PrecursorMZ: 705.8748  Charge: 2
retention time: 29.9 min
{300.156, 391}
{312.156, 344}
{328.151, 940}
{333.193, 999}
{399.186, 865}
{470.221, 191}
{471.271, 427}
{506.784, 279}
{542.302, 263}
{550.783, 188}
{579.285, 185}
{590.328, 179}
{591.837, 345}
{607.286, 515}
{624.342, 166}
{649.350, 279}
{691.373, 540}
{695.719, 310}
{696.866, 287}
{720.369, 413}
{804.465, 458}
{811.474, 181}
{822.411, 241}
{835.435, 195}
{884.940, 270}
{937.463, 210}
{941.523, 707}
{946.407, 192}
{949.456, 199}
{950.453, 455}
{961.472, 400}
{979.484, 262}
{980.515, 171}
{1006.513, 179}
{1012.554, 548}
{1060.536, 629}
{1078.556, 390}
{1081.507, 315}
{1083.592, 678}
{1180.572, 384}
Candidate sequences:
* [Acetyl]-ADVAAHITGTVWK [0.99]
Formula: C64H99N17O19; Monoisotopic mass: 1409.7303 Da; Precursor mass error: +3.4 ppm; Backbone bonds with an ion: 10 of 12; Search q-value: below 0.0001; From protein: Biotin/lipoic acid binding domain protein (MXAN_5594, Q1D0U0); Species: Myxococcus xanthus; Precursor neutral mass: 1409.735 Da; Order taken from the database: G9-T10, W12-K13
Peak labels: y2+ at 333.193; y5+ at 590.328; y6+ at 691.373; y7+ at 804.465; y8+ at 941.523; y8++ at 471.271; y9+ at 1012.554; y9++ at 506.784; y10+ at 1083.592; y10++ at 542.302; y11++ at 591.837; y12++ at 649.350; b3+ at 328.151; b4+ at 399.186; b5+ at 470.221; b6+ at 607.286; b7+ at 720.369; b10+ at 979.484; b11+ at 1078.556; b10-H2O+ at 961.472; b11-H2O+ at 1060.536; a3+ at 300.156; precursor-H2O++ at 696.866

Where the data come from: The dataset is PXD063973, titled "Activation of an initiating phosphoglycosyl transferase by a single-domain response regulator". The material is from Myxococcus xanthus DK 1622. The sample: strain: DK1622 background; material: cells. The sample was digested using trypsin. Mass spectrometer: Orbitrap Exploris 480. Fragmentation method: HCD.